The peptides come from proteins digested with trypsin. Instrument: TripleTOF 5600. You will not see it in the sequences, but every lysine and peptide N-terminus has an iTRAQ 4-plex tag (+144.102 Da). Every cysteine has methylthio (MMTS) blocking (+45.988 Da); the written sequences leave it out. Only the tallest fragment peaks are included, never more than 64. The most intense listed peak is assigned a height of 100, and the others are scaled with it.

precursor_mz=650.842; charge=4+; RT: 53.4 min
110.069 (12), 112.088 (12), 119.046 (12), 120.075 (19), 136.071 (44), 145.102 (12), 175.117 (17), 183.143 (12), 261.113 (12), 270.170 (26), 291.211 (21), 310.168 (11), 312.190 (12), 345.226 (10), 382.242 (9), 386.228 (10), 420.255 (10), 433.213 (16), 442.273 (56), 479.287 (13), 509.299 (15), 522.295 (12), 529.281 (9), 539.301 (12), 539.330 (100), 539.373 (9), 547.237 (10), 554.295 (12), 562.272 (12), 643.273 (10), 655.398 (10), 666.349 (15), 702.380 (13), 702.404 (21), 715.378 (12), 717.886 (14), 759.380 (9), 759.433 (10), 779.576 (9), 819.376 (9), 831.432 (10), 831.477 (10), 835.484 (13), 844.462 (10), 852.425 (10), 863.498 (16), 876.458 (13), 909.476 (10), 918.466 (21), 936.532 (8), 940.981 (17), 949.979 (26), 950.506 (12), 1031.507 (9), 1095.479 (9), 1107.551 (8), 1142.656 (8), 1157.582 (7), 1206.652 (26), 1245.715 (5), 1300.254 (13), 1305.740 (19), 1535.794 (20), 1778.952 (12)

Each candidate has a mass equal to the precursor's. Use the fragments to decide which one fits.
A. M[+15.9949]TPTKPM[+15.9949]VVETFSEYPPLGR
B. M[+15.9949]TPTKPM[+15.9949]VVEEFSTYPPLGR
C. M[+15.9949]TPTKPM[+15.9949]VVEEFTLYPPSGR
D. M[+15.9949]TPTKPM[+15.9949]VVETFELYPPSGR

Best fit: A

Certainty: 0.99
Matched peaks: y1 175.117 | y3 345.226 | y4 442.273 | y5 539.330 | y5^2 270.170 | y6 702.404 | y7 831.432 | y8 918.466 | b5 863.498 | b7^2 554.295 | b8 1206.652 | b9 1305.740 | b10^2 717.886 | b11 1535.794 | b14^2 949.979 | b15^2 1031.507 | y5-NH3 522.295 | b8-CH4SO 1142.656 | b13-H2O^2 876.458 | b14-H2O^2 940.981 | imm R-NH3 112.088